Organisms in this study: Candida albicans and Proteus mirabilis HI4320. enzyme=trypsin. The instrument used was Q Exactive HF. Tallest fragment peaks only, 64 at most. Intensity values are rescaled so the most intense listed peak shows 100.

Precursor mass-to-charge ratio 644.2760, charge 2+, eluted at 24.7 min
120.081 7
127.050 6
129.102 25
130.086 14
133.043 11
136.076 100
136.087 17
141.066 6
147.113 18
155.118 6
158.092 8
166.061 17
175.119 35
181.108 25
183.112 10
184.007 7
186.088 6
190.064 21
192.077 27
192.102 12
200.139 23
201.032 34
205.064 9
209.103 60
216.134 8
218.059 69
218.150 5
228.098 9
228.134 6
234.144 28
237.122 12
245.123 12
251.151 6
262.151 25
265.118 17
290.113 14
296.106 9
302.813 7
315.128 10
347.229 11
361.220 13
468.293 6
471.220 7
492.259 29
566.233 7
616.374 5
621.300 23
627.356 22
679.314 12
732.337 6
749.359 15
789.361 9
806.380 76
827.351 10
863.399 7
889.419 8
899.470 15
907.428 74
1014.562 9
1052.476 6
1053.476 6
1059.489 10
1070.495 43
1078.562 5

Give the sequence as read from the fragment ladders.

Precursor record: m/z 644.2760 | charge 2+ | neutral mass 1286.537 Da.

y ions read from the C-terminal end; the starting point is water plus a proton (19.018):
y1 175.119: +156.101 = R
y2 262.151: +87.032 = S
y3 361.220: +99.069 = V
y4 492.259: +131.039 = M
y5 621.300: +129.041 = E
y6 749.359: +128.059 = Q
y7 806.380: +57.021 = G
y8 907.428: +101.048 = T
y9 1070.495: +163.067 = Y
From the end of the y ladder to the whole peptide (MH+): 217.05 = a mass that would fit C(+57.02) + G

Result: <217.05>YTGQEMVSR, incomplete where a mass is shown.

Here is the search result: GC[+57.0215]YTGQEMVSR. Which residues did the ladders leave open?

217.05 Da is GC[+57.0215], whose residues add up to 217.052.
Total: 1286.538 Da calculated, 1286.537 Da from the precursor.

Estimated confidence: 0.99
Interpreted peaks:
136.076,imm Y
806.380,y7
907.428,y8
218.059,b2
1070.495,y9
175.119,y1
492.259,y4
262.151,y2
621.300,y5
190.064,a2
265.118,int YT
749.359,y6
361.220,y3
237.122,int YT-CO
245.123,y2-NH3
133.043,imm C(cam)
315.128,int GQE
789.361,y7-NH3
158.092,y1-NH3
889.419,y8-H2O
732.337,y6-NH3
1053.476,y9-H2O+i
186.088,int GQ
1052.476,y9-H2O